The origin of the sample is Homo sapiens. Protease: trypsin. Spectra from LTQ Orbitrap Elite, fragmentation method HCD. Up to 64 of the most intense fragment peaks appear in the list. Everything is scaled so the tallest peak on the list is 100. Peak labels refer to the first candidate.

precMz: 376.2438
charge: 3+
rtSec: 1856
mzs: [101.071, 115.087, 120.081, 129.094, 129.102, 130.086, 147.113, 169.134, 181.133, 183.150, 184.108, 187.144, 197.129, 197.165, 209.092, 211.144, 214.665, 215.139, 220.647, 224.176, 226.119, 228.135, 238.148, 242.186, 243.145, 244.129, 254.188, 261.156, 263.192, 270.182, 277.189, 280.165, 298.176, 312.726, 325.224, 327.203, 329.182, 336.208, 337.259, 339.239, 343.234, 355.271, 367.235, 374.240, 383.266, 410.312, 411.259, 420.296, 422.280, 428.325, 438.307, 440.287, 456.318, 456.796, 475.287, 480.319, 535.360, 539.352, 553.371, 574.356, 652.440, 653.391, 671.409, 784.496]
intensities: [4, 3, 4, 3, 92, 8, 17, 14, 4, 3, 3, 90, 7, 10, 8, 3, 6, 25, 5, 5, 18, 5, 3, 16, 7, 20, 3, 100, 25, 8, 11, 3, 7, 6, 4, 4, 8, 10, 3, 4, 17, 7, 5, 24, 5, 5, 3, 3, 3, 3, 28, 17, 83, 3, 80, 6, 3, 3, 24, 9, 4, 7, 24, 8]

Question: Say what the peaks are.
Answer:
129.102: y1-H2O+
130.086: y1-NH3+
147.113: y1+
183.150: LP-CO internal
187.144: a2+
197.129: b2-H2O+
211.144: LP internal
215.139: b2+
228.135: IN internal
238.148: y4++
242.186: LK internal
243.145: y2-H2O+
244.129: y2-NH3+
261.156: y2+
277.189: b5++
280.165: PVT-H2O internal
298.176: PVT internal
325.224: b3-H2O+
327.203: y6-H2O++
329.182: TIN internal
336.208: y6++
339.239: KLP internal
343.234: b3+
355.271: LKL internal
374.240: y3+
411.259: LPVT internal
428.325: a4+
438.307: b4-H2O+
456.318: b4+
456.796: y8++
475.287: y4+
535.360: b5-H2O+
553.371: b5+
574.356: y5+
652.440: b6+
671.409: y6+
784.496: y7+

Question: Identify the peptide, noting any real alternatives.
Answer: TLKLPVTINK - 0.99

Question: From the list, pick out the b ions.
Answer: b2, b3, b4, b5 and b6.

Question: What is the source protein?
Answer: AP-2 complex subunit alpha-1 (AP2A1, O95782), residues 854 to 863.

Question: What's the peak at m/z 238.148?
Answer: That peak, m/z 238.148, is y4++: the last 4 residues (TINK), charge 2+.

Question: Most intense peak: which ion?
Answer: m/z 261.156 is due to y2+, that is, the last 2 residues (NK), charge 1+.